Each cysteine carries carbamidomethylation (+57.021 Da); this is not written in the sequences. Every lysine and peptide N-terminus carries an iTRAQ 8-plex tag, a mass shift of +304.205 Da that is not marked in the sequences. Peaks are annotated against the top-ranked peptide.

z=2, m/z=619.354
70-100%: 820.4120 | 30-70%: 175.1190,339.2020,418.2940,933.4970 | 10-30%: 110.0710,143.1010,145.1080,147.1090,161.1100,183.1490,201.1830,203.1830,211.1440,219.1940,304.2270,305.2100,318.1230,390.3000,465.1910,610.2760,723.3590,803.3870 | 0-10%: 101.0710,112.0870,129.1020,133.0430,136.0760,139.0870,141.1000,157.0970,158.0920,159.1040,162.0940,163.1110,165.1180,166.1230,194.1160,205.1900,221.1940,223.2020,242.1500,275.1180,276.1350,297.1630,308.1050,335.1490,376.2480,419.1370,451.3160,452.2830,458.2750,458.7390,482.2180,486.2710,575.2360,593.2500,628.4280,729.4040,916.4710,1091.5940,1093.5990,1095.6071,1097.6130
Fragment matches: y1 +R 175.12, y2 +C 335.15, y3 +F 482.22, y4 +Q 610.28, y5 +L 723.36, y6 +P 820.41, b1 +L 418.29, b3 +PL 628.43, y1-NH3 158.09, y2-NH3 318.12, y3-NH3 465.19, y4-NH3 593.25, y6-NH3 803.39, a1 390.30, int(PL-CO) 183.15, int(PL) 211.14, int(LQ) 242.15, int(QF) 276.14, int(FC) 308.11, int(PLQ) 339.20, int(PLQF) 486.27, Q immonium 101.07, R-NH3 immonium 112.09, C(cam) immonium 133.04, cleaved tag 305.21
Best candidate: LPLQFCR
Probability correct: 0.99
Elemental formula: C49[13C]7H92N15[15N]O13S
Calculated mass: 1236.6956 Da
Share of listed intensity explained: 57%
Backbone bonds with an ion: 6 of 6
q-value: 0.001
Protein: Heat shock protein Hsp70 (HSP70F, B7GE61)
Organism: Phaeodactylum tricornutum

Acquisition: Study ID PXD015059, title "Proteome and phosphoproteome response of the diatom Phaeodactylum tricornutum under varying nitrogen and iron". Taxon: Phaeodactylum tricornutum. Sample details: material: cells. Digestion of the proteins employed trypsin. Instrument used: LTQ Orbitrap Velos.